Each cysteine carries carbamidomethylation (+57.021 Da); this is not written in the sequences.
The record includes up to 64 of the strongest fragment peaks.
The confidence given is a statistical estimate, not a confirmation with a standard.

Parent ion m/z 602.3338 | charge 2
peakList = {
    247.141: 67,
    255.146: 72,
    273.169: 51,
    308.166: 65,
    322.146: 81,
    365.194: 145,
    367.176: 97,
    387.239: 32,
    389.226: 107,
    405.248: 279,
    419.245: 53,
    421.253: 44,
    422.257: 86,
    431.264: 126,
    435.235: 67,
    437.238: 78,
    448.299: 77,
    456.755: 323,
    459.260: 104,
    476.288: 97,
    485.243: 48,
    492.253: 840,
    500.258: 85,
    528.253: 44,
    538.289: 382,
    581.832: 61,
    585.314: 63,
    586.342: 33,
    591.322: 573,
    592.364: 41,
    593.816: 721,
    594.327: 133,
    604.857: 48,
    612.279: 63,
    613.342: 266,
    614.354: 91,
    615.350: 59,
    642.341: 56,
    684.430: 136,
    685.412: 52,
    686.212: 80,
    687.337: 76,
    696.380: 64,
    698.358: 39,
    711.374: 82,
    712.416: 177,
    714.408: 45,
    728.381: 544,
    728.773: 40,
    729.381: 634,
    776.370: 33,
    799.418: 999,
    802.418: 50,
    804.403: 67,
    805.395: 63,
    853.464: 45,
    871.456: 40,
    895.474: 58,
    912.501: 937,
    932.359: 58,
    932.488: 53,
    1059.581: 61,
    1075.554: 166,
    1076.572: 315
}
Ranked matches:
1. KYLAHVGYPR (99%)
Formula: C57H86N16O13 | Theoretical neutral mass: 1202.6560 Da | Precursor mass error: -2.5 ppm | Bond coverage: 8 of 9 | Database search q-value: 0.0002 | Protein match: Portal protein (11, Q9B0B0) | Species: Mycobacterium phage | Observed mass: 1202.653 Da
Marked peaks:
255.146,y2-17
365.194,AHVG internal
387.239,b3-18
405.248,b3
421.253,LAHV internal
435.235,y3
456.755,y8^2+
459.260,b4-17
476.288,b4
492.253,y4
538.289,y9^2+
591.322,y5
593.816,parent-17^2+
613.342,b5
712.416,b6
728.381,y6
799.418,y7
895.474,y8-17
912.501,y8
932.488,b8
1075.554,y9

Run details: The origin of the sample is Mycobacterium phage Bxb1. Pelleted phage particles lysed in 5% SDS/TEAB, S-trap trypsin digestion, desalting; nanoElute 2 with Aurora C18 column, 60 min gradient, timsTOF Pro 2 DDA-PASEF. Sample details: material: purified phage particles; extract: SDS lysate, S-trap tryptic digest. The peptides result from digestion with trypsin. Instrument for these spectra: timsTOF Pro 2.